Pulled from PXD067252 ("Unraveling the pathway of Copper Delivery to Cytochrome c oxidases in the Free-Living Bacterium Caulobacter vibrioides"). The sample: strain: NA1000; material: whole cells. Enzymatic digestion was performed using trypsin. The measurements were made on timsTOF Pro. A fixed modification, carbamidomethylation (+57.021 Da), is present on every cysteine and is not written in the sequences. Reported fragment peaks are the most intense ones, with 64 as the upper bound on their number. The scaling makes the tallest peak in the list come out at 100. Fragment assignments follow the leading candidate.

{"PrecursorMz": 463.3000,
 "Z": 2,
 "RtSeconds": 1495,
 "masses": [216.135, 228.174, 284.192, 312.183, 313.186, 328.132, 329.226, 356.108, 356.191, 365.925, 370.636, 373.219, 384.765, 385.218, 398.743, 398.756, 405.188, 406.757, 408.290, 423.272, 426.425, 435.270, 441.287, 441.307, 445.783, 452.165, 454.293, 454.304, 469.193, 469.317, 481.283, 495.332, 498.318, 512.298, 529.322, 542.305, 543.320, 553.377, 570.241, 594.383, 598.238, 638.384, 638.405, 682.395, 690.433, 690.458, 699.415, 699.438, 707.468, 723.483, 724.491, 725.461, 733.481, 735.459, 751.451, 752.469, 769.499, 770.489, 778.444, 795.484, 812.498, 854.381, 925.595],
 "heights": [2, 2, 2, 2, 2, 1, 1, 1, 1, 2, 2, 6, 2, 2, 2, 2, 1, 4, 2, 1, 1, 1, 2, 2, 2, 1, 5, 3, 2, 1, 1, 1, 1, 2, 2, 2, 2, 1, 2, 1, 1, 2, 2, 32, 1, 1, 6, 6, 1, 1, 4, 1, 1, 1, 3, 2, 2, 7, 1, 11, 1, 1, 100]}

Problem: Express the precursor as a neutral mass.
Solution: (m/z − 1.00728) × 2 = 924.585 Da.

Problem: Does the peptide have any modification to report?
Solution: No, none to report.

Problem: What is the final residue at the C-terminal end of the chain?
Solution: R = arginine.

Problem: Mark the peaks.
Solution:
mz,ion
373.219,y3
529.322,y4
699.415,y6
812.498,y7
406.757,y7(2+)
284.192,b3
553.377,b5
356.191,y3-17
512.298,y4-17
313.186,y5-17(2+)
682.395,y6-17
795.484,y7-17
733.481,b7-18
454.293,precursor-18(2+)

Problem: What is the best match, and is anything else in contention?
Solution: ILGLRPTR (prob. 0.95)

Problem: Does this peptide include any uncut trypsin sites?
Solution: Zero.